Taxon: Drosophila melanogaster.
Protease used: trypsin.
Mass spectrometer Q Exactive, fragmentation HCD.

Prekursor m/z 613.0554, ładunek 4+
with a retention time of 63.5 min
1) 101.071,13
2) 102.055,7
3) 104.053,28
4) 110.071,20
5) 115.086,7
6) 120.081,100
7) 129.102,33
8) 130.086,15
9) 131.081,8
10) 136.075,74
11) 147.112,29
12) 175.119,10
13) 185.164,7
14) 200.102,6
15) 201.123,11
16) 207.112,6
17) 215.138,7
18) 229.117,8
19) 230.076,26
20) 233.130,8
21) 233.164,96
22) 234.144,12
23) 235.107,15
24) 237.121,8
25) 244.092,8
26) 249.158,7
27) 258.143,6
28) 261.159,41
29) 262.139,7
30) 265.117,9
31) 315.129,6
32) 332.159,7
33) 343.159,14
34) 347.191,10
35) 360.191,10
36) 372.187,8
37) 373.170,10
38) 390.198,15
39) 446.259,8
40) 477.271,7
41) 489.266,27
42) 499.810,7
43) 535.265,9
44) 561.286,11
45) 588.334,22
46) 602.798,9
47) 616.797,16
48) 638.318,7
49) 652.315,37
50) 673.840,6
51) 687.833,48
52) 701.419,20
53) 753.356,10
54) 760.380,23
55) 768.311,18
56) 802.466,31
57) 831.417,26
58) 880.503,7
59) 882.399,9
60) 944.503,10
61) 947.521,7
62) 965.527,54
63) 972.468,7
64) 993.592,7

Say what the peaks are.
* 147.112 = y1 +K
* 347.191 = y3 +AE
* 446.259 = y4 +V
* 561.286 = y5 +D
* 760.380 = y7 +AQ
* 831.417 = y8 +A
* 944.503 = y9 +L
* 972.468 = b9
* 535.265 = b10^2 +P
* 616.797 = b11^2 +Y
* 652.315 = b12^2 +A
* 687.833 = b13^2 +A
* 753.356 = b14^2 +M
* 129.102 = y1-H2O
* 130.086 = y1-NH3
* 258.143 = y2-H2O
* 315.129 = int AQD
* 332.159 = int PYA
* 343.159 = int QDV
* 101.071 = Q immonium
* 102.055 = E immonium
* 104.053 = M immonium
* 136.075 = Y immonium

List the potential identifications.
VKADRDEASPYAAMLAAQDVAEK, 0.99

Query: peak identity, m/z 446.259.
You are looking at y4 at m/z 446.259, which corresponds to the last 4 residues (VAEK), charge 1+.

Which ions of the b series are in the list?
b9, b10, b11, b12, b13 and b14.

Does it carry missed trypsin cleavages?
Cleavage was missed after K2 and R5, for a total of 2.